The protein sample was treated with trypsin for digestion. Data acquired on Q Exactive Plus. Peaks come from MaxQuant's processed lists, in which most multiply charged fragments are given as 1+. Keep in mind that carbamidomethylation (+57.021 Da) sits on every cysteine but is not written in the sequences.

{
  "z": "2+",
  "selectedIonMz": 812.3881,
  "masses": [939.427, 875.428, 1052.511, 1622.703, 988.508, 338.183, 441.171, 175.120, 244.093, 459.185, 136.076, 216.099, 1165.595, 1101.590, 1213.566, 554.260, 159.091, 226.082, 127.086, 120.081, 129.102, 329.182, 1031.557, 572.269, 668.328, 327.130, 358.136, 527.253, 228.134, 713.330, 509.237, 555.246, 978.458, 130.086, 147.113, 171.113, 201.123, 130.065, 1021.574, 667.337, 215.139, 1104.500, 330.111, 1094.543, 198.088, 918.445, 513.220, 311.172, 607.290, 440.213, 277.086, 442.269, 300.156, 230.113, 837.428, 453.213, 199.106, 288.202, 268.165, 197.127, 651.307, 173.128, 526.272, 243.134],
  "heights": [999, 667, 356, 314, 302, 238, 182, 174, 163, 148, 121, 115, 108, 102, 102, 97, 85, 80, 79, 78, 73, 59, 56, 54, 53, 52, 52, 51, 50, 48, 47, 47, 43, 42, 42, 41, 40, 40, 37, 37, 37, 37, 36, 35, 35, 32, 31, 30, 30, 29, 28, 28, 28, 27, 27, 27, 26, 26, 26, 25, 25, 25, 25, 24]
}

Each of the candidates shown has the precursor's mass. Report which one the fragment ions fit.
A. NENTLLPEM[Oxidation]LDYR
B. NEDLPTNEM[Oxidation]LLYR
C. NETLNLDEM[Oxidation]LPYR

NENTLLPEM[Oxidation]LDYR (A). Ion types: b and y; matched: 11 for A, 3 for B and 6 for C.

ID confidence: 0.99
Peak assignments: 175.120 y1 +R, 338.183 y2 +Y, 453.213 y3 +D, 713.330 y5 +M[Oxidation]L, 939.427 y7 +PE, 1052.511 y8 +L, 1165.595 y9 +L, 244.093 b2 +NE, 358.136 b3 +N, 459.185 b4 +T, 572.269 b5 +L, 875.428 y7-CH4SO, 988.508 y8-CH4SO, 1101.590 y9-CH4SO, 226.082 b2-H2O, 441.171 b4-H2O, 554.260 b5-H2O, 555.246 b5-NH3, 667.337 b6-H2O, 668.328 b6-NH3, 216.099 a2, 197.127 internal TL-H2O, 215.139 internal TL, 277.086 internal EM[Oxidation], 311.172 internal NTL-H2O, 329.182 internal NTL, 442.269 internal NTLL, 136.076 Imm-Y